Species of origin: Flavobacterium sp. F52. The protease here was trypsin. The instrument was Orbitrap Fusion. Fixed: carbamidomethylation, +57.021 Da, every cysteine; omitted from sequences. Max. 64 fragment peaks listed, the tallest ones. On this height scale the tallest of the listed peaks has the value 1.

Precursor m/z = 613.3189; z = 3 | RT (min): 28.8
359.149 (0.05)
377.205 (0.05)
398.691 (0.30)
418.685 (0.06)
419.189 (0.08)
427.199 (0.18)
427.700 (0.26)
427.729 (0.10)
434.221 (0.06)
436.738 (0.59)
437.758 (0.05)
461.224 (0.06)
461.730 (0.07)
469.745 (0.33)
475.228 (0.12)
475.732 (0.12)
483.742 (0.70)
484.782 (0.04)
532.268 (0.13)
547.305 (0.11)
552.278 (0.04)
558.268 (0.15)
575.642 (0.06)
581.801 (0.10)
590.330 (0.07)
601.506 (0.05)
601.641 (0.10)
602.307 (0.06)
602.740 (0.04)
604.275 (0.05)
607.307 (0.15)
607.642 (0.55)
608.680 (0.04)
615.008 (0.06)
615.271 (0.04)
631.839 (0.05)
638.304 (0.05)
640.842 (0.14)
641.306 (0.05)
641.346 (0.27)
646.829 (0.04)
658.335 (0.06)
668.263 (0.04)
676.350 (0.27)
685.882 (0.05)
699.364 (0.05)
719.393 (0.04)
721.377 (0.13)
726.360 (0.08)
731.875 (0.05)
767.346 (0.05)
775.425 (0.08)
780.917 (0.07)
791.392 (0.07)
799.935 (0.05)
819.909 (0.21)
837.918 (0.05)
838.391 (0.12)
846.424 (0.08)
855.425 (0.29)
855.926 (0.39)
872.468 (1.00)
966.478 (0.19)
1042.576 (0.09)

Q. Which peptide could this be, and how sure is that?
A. KAGWDTHGLPVELGTEK - high, 99%

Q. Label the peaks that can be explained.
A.
- 377.205: y3
- 398.691: b7²⁺
- 418.685: b8-NH3²⁺
- 427.199: b8²⁺
- 427.729: y8-H2O²⁺
- 434.221: y4
- 436.738: y8²⁺
- 475.228: b9-NH3²⁺
- 475.732: b9-NH3²⁺ isotope
- 483.742: b9²⁺
- 532.268: b10²⁺
- 547.305: y5
- 558.268: b5
- 581.801: b11²⁺
- 590.330: y11²⁺
- 607.307: precursor-H2O³⁺
- 607.642: precursor-NH3³⁺
- 631.839: y12-H2O²⁺
- 640.842: y12²⁺
- 641.306: b6-H2O
- 658.335: y6-H2O
- 676.350: y6
- 775.425: y7
- 791.392: y14²⁺
- 819.909: y15²⁺
- 837.918: b16-NH3²⁺
- 846.424: b16²⁺
- 855.425: y16²⁺
- 855.926: y16²⁺ isotope
- 872.468: y8
- 966.478: b9
- 1042.576: y10